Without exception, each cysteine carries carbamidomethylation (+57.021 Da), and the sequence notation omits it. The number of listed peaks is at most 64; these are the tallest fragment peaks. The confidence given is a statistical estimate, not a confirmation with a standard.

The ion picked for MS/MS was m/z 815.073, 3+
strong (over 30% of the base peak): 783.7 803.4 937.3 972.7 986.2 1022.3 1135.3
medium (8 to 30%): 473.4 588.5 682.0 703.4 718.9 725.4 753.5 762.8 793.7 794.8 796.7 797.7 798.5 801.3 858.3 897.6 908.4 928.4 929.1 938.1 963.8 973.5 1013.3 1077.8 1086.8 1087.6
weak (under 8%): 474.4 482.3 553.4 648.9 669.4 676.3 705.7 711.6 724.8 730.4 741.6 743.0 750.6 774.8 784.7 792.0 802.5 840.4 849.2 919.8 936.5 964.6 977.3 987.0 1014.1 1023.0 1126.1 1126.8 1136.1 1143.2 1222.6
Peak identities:
473.4  y4
474.4  y4+i
482.3  b5-18
553.4  b6-18
588.5  y5
682.0  y19^3
703.4  y6
762.8  y21^3
793.7  y14^2 or b16-18^2
858.3  y15^2
897.6  y8
908.4  y16^2
937.3  y17^2
963.8  y18-18^2
972.7  y18^2
986.2  b19^2
1022.3  y19^2
1077.8  y20-18^2
1086.8  y20^2
1135.3  b22^2
1143.2  y21^2
Possible peptides:
1. GTIEVAGTEKETTTQGHDDLGKR [99%]
Mods: none; Share of listed intensity explained: 55%; Protein match: Fructose-bisphosphate aldolase 1, cytoplasmic (FBA1, P17784); Position in protein: 107-129; Taxon: Oryza sativa; Neutral mass: 2442.197 Da; Order taken from the database: G1-T2, E9-Q15, G16-H17, L20-K22

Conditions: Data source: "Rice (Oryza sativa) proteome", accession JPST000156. Source organism: Oryza sativa. Sample conditions: material: undifferentiated cultured cells; extract: tryptic digest. The proteins had been digested by trypsin. The instrument used was LTQ Orbitrap. Fragments were measured at unit resolution, so match them within 0.5 m/z.